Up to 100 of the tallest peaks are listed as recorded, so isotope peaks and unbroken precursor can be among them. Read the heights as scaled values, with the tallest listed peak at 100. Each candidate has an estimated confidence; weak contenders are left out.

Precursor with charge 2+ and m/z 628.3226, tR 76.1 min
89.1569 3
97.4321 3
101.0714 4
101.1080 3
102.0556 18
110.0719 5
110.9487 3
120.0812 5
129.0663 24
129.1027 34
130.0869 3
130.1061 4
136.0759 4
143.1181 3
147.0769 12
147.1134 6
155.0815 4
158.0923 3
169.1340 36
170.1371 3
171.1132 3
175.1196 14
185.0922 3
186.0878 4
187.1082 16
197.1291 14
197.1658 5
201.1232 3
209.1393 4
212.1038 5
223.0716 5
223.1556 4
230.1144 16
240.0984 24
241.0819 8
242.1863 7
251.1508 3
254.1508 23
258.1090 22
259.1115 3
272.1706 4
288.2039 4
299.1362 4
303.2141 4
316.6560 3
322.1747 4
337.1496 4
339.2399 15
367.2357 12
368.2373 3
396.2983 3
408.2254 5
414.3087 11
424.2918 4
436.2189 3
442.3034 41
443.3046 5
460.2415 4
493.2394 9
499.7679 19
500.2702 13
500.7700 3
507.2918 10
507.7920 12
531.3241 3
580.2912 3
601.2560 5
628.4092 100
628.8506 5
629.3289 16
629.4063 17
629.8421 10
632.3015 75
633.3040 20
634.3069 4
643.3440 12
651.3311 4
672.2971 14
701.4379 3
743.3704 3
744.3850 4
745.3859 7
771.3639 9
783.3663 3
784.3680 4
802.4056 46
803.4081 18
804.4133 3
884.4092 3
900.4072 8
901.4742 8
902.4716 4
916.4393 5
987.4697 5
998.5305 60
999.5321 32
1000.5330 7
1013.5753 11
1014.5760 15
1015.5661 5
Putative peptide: EQPVGLPSSGER (almost certain)
Molecular formula: C52H86N16O20; Theoretical neutral mass: 1254.6204 Da; Error: +8.1 ppm; Explained intensity: 44%; Protein: RNA polymerase II subunit A C-terminal domain phosphatase (Ctdp1, Q7TSG2); Location: 894-905; Taxon: Mus musculus; Precursor neutral mass: 1254.631 Da
Interpreted peaks:
imm Q: 101.0714
a1: 102.0556
y1-NH3: 158.0923
y1: 175.1196
a2: 230.1144
b2-H2O: 240.0984
b2-NH3: 241.0819
int PVG: 254.1508
b2: 258.1090
b2+i: 259.1115
y6(2+): 316.6560
b3-H2O: 337.1496
int PVGL: 367.2357
int PVGL+i: 368.2373
b4-H2O: 436.2189
b5-H2O: 493.2394
y10(2+): 499.7679
y10(2+)+i: 500.2702
y10(2+)+2i: 500.7700
y6: 632.3015
y6+i: 633.3040
y6+2i: 634.3069
y7: 745.3859
y8: 802.4056
y8+i: 803.4081
y8+2i: 804.4133
y9: 901.4742
y9+i: 902.4716
y10: 998.5305
y10+i: 999.5321
y10+2i: 1000.5330

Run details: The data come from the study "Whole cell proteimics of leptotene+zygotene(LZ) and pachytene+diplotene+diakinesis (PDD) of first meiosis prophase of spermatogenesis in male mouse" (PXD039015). Biological source: Mus musculus. Proteolysis was carried out with trypsin. The instrument was Q Exactive Plus, and the fragmentation method was HCD.